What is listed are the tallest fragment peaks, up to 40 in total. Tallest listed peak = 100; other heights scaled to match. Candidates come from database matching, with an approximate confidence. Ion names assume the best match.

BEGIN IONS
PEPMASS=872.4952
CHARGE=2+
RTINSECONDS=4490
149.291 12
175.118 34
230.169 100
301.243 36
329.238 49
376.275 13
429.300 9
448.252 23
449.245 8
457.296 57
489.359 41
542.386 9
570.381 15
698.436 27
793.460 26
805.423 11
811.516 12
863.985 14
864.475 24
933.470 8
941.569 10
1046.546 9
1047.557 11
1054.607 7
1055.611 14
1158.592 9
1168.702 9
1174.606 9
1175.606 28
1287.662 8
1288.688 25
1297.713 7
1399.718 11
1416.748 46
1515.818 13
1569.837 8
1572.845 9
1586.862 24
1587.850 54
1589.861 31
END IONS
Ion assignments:
175.12: y1
448.25: y4
933.47: y8
1046.55: y9
1174.61: y10
329.24: b1
457.30: b2
570.38: b3
698.44: b4
811.52: b5
1054.61: b7
301.24: a1
429.30: a2
542.39: a3
863.99: precursor-NH3^2
230.17: cleaved tag
1047.56: y9 13C
Candidate sequences:
- (+229.16)-VQIQLENLESSVR, 99%
Error: +1.7 ppm; Explained intensity: 49%; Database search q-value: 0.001

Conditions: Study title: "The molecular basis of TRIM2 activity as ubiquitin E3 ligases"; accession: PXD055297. Organisms in this study: Homo sapiens and Mus musculus. Sample details: method: TMT isobaric labelling, high pH reversed-phase fractionation, nanoLC-MS/MS DDA; fraction: fraction 11. The digestion used trypsin. Fragmentation mode: HCD.